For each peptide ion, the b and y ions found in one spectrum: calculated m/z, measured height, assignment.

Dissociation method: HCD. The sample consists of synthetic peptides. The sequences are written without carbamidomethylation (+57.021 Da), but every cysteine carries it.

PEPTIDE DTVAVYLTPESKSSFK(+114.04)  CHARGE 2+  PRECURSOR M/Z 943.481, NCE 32
[1023.511:1000] (y8)
[387.187:710] (b4)
[1124.558:570] (y9)
[1400.706:520] (y11)
[316.150:400] (b3)
[1237.642:290] (y10)
[486.256:260] (b5)
[1499.774:150] (y12)
[797.415:140] (y6)
[710.383:120] (y5)
[217.082:80] (b2)
[926.458:80] (y7)

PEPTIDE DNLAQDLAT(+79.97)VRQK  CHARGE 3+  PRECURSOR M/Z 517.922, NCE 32
[230.077:1000] (b2)
[147.113:300] (y1)
[431.272:260] (y3)
[605.303:260] (y10^2)
[530.341:180] (y4)
[343.161:130] (b3)
[448.242:130] (y7^2)
[505.755:130] (y8^2)
[1010.503:100] (y8)
[661.845:90] (y11^2)
[895.476:90] (y7)
[782.392:60] (y6)
[711.355:40] (y5)

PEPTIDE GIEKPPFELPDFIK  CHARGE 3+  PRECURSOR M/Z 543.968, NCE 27
[601.826:1000] (y10^2)
[619.345:570] (y5)
[730.395:340] (y12^2)
[898.467:230] (b8)
[171.113:220] (b2)
[310.176:170] (y5^2)
[665.874:120] (y11^2)
[732.429:110] (y6)
[861.472:100] (y7)
[311.682:90] (b6^2)
[1202.646:90] (y10)
[525.303:70] (b5)
[407.265:60] (y3)
[769.424:50] (b7)
[147.113:40] (y1)
[366.718:40] (y6^2)
[449.737:40] (b8^2)
[1105.593:40] (y9)
[522.292:30] (y4)
[553.300:30] (y9^2)
[1011.551:30] (b9)
[260.197:20] (y2)
[300.155:20] (b3)
[428.250:20] (b4)
[1008.540:20] (y8)
[622.356:10] (b6)

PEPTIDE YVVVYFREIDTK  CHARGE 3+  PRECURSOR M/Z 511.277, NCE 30
[635.346:1000] (y10^2)
[248.160:800] (y2)
[263.139:390] (b2)
[585.811:320] (y9^2)
[1071.547:230] (y8)
[147.113:210] (y1)
[536.277:200] (y8^2)
[684.880:190] (y11^2)
[908.484:120] (y7)
[362.207:60] (b3)
[761.415:60] (y6)
[1170.615:60] (y9)
[363.187:40] (y3)
[454.745:20] (y7^2)
[476.271:20] (y4)

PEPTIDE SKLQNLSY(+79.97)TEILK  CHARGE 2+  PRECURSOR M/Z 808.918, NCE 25
[933.433:1000] (y7)
[1160.560:720] (y9)
[216.134:640] (b2)
[260.197:590] (y2)
[1046.517:490] (y8)
[1401.703:490] (y11)
[1357.640:460] (b11)
[701.355:440] (y11^2)
[147.113:390] (y1)
[329.218:380] (b3)
[684.404:320] (b6)
[457.277:310] (b4)
[1470.724:310] (b12)
[1244.556:300] (b10)
[846.401:240] (y6)
[622.782:230] (b10^2)
[679.324:230] (b11^2)
[373.281:210] (y3)
[571.320:180] (b5)
[765.402:160] (y12^2)
[603.371:140] (y5)
[1288.618:140] (y10)
[771.436:120] (b7)
[644.813:100] (y10^2)
[1014.466:100] (b8)
[502.324:70] (y4)
[1115.513:50] (b9)
[735.866:40] (b12^2)

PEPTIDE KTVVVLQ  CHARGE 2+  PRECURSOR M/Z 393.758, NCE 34
[147.076:1000] (y1)
[527.355:310] (b5)
[428.287:260] (b4)
[260.160:230] (y2)
[329.218:90] (b3)
[640.439:60] (b6)
[230.150:50] (b2)